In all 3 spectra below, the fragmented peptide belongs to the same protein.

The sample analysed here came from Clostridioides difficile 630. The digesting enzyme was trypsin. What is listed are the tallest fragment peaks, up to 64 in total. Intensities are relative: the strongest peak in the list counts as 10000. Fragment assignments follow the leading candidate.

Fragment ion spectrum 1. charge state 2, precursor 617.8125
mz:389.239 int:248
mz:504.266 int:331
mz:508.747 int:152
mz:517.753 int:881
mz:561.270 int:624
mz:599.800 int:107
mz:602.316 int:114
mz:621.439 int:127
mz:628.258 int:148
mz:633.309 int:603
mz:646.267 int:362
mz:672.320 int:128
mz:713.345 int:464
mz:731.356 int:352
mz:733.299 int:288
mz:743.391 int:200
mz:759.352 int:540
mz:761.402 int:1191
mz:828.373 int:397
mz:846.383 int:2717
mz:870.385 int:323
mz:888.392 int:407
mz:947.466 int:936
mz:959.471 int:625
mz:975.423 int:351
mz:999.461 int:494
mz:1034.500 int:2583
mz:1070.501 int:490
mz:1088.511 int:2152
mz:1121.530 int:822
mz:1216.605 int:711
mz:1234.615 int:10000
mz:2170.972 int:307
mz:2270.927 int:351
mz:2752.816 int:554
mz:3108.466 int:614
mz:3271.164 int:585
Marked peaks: 389.239 = y3 | 504.266 = y4 | 508.747 = y9-H2O 2+ | 517.753 = y9 2+ | 561.270 = y10 2+ | 602.316 = b6 | 633.309 = y5 | 713.345 = b7-H2O | 731.356 = b7 | 743.391 = y6-H2O | 761.402 = y6 | 828.373 = b8-H2O | 846.383 = b8 | 947.466 = y8 | 959.471 = b9 | 1034.500 = y9 | 1070.501 = b10-H2O | 1088.511 = b10 | 1121.530 = y10 | 1234.615 = prec
Peptide call: ISSGEKEDIEK (99%)

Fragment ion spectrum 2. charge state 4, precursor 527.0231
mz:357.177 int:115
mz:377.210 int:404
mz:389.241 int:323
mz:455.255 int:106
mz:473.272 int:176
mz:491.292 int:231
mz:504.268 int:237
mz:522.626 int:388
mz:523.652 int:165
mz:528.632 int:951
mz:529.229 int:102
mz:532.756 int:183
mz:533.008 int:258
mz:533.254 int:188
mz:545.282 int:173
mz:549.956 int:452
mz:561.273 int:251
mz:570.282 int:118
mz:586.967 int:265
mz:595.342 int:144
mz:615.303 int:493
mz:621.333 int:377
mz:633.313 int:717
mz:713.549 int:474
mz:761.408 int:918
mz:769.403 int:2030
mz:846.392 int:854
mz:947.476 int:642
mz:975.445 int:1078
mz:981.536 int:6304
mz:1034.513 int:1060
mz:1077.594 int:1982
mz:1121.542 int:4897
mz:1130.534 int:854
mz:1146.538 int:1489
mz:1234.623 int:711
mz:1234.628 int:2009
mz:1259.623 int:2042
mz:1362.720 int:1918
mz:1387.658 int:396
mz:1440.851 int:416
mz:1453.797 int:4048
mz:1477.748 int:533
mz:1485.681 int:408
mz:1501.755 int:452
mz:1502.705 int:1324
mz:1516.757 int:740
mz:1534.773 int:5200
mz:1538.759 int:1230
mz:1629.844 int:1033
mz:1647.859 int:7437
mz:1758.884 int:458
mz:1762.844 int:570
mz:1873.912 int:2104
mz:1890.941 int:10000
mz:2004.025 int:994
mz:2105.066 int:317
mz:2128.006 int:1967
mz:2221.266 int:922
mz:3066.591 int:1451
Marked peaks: 357.177 = int. LNE | 389.241 = y3 | 504.268 = y4 | 549.956 = y15 3+ | 561.273 = y10 2+ | 615.303 = y5-H2O | 633.313 = y5 | 761.408 = y6 | 947.476 = y8 | 1034.513 = y9 | 1121.542 = y10 | 1234.623 = y11 | 1362.720 = y12 | 1477.748 = y13 | 1516.757 = y14-H2O | 1534.773 = y14 | 1629.844 = y15-H2O | 1647.859 = y15 | 1758.884 = y16-H2O | 1873.912 = y17-NH3 | 1890.941 = y17 | 2004.025 = y18 | 2105.066 = prec
Peptide call: TLNELGDKISSGEKEDIEK (99%)

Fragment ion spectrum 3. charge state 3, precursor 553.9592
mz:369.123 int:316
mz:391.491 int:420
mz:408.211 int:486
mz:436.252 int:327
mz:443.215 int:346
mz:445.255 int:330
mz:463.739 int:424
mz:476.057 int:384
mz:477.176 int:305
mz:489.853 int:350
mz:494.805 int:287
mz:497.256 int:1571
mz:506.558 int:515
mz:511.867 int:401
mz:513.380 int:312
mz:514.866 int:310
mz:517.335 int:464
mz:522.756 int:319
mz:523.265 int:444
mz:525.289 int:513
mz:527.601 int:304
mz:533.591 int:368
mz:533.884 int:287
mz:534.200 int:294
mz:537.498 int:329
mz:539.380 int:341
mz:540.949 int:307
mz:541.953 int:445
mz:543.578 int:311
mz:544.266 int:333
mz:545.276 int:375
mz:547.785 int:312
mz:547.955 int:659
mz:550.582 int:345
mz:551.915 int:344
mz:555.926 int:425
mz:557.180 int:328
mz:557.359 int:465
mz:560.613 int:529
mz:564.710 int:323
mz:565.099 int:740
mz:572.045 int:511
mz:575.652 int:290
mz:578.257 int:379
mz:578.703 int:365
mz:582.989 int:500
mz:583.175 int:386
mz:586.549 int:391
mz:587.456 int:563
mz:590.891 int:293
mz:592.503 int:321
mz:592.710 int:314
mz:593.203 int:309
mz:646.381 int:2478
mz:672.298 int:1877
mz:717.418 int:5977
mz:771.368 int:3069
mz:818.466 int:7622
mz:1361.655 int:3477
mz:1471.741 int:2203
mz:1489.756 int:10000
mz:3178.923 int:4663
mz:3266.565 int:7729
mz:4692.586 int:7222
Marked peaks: 436.252 = y8-H2O 2+ | 443.215 = int. AEEL | 445.255 = y8 2+ | 497.256 = y13 3+ | 517.335 = y4 | 547.955 = prec-H2O 3+ | 646.381 = y5 | 717.418 = y6 | 771.368 = b7 | 818.466 = y7 | 1361.655 = y12 | 1471.741 = y13-H2O | 1489.756 = y13
Peptide call: AVKDNQDATAEELKK (99%)

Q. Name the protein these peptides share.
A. Chaperone protein DnaK (dnaK, Q182E8).

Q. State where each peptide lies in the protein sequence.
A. TLNELGDKISSGEKEDIEK (521-539), ISSGEKEDIEK (529-539), AVKDNQDATAEELKK (546-560).

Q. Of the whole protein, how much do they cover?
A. 6% of the protein: 34 of 615 residues.